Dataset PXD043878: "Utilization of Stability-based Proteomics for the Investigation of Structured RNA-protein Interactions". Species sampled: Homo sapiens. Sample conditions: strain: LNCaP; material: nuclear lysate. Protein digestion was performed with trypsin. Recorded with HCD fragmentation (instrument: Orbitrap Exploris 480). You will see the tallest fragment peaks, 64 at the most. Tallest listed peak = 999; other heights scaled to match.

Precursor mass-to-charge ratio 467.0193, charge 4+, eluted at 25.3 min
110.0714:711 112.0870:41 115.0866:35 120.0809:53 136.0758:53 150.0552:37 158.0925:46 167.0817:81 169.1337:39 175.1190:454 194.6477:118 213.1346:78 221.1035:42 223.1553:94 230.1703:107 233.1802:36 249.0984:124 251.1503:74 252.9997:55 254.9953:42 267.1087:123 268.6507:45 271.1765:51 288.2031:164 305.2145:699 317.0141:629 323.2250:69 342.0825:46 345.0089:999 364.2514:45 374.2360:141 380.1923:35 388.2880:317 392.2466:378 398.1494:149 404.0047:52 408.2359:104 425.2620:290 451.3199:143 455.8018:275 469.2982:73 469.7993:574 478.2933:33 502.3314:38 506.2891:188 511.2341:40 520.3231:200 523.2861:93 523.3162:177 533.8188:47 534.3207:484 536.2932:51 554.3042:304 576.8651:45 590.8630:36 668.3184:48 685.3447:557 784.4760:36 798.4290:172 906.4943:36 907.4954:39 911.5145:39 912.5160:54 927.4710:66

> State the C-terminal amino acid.
R, arginine.

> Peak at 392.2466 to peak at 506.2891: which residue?
For a gap of 114.0425, the match is asparagine (N), with residue mass 114.0429.

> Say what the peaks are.
110.0714: immonium H; 305.2145: cleaved tag; 469.7993: b3++; 685.3447: y5+; 534.3207: b4++; 175.1190: y1+; 392.2466: b1+; 554.3042: y4+; 425.2620: y3+; 506.2891: b2+; 798.4290: y6+; 288.2031: y2+; 398.1494: internal MEH; 249.0984: internal EH-H2O; 267.1087: internal EH; 408.2359: y3-NH3+; 223.1553: internal HI-CO; 213.1346: y3++; 251.1503: internal HI; 927.4710: y7+; 271.1765: y2-NH3+; 536.2932: y4-H2O+; 668.3184: y5-NH3+; 158.0925: y1-NH3+; 268.6507: y4-H2O++; 364.2514: a1+; 112.0870: immonium R-NH3; 511.2341: internal IMEH; 590.8630: b5++; 380.1923: internal EHI; 478.2933: a2+

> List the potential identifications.
(tmtpro)-SNK(tmtpro)EIMEHIR
Estimated probability: 99%
Also possible: nothing close

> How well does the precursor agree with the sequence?
The error is -0.3 ppm, given a calculated m/z of 467.0194.